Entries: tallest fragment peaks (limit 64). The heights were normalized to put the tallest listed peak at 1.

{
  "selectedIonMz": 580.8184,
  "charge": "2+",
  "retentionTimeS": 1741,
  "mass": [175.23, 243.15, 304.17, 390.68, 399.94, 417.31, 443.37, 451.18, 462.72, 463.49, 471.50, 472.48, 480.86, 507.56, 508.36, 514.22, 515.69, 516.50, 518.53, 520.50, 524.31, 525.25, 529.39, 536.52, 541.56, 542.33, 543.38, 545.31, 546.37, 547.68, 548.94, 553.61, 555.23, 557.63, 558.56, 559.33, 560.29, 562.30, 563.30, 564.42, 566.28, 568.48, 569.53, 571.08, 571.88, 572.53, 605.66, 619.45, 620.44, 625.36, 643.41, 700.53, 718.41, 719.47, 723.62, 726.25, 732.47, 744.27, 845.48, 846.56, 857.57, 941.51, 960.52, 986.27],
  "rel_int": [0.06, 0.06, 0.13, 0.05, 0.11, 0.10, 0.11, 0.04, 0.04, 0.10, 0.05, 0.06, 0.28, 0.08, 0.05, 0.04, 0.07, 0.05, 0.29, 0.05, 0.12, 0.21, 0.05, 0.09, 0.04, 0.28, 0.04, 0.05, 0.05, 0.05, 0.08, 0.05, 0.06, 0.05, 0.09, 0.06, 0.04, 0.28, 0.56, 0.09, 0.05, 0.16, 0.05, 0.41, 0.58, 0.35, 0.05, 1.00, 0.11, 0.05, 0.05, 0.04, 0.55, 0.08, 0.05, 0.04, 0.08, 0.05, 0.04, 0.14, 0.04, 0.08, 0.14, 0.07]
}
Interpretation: LSNQVTTLER
ID confidence: high
PTMs: none | Precursor error: +2.2 ppm | Bonds covered: 8 of 9 | Precursor neutral mass: 1159.622 Da | Order not shown by the fragments: L1-S2
What each peak is:
| m/z | ion |
|---|---|
| 175.23 | y1 |
| 304.17 | y2 |
| 417.31 | y3 |
| 443.37 | b4 |
| 480.86 | y8 2+ |
| 518.53 | y4 |
| 524.31 | b5-H2O or y9 2+ |
| 525.25 | b5-NH3 |
| 542.33 | b5 |
| 543.38 | b5 isotope |
| 571.88 | precursor-H2O 2+ |
| 619.45 | y5 |
| 620.44 | y5 isotope |
| 625.36 | b6-H2O |
| 643.41 | b6 |
| 700.53 | y6-H2O |
| 718.41 | y6 |
| 719.47 | y6 isotope |
| 846.56 | y7 |
| 857.57 | b8 |
| 960.52 | y8 |

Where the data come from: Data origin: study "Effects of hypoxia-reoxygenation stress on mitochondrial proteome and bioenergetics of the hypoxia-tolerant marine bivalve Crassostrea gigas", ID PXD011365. The biological material was derived from Magallana gigas. Conditions of this sample: material: gill mitochondria. Proteolysis was carried out with trypsin. Precursors were fragmented using CID. MS2 resolution: low (0.5 m/z tolerance).